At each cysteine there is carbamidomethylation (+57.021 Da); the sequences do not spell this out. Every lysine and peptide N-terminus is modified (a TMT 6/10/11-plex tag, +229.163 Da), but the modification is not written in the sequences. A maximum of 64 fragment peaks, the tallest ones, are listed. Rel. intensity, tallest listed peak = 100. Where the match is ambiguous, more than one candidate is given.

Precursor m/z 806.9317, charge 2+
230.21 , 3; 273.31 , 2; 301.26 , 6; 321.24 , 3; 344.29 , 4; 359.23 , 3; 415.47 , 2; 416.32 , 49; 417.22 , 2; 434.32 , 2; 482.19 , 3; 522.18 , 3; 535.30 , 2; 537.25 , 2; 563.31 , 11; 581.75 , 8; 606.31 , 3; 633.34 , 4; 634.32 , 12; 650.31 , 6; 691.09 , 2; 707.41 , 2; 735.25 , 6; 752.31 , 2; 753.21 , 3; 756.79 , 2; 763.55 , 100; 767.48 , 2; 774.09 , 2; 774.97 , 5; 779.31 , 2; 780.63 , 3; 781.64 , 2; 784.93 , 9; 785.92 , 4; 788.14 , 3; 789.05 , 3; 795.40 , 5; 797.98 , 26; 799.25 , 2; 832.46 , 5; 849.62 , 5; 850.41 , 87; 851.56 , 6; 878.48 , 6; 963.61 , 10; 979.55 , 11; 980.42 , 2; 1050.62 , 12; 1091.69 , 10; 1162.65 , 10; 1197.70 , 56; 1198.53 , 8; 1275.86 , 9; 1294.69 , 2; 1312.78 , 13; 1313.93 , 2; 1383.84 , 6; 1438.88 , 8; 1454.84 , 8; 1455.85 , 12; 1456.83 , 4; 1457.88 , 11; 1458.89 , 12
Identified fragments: 522.18 = y4; 650.31 = y5; 763.55 = y6; 878.48 = y7; 979.55 = y8; 1050.62 = y9; 1197.70 = y10; 1312.78 = y11; 301.26 = b1; 416.32 = b2; 563.31 = b3; 634.32 = b4; 735.25 = b5; 850.41 = b6; 963.61 = b7; 1091.69 = b8; 1162.65 = b9; 1275.86 = b10; 1438.88 = b11; 321.24 = y2-NH3; 434.32 = y3-NH3; 633.34 = y5-NH3; 1294.69 = y11-H2O; 832.46 = b6-H2O; 273.31 = a1; 535.30 = a3; 606.31 = a4; 707.41 = a5; 797.98 = p-H2O²⁺; 417.22 = b2+i; 851.56 = b6+i; 980.42 = y8+i; 1198.53 = y10+i; 1313.93 = y11+i
Interpretation: ADFATDIQALYR [secure]
Calculated mass: 1611.8460 Da; Species: Paratrimastix pyriformis; Precursor neutral mass: 1611.849 Da; Specificity: one end was not made by the enzyme; Residues the ladder does not order: none

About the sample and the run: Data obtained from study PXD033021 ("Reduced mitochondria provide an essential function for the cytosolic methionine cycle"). Organism: Paratrimastix pyriformis. Recorded for this sample: material: cells; tmt channels: differential centrifugation subcellular fractions (LOPIT). The digestion used trypsin. Spectra were recorded on Orbitrap Fusion using CID fragmentation. The fragment scans are low resolution (about ±0.5 m/z).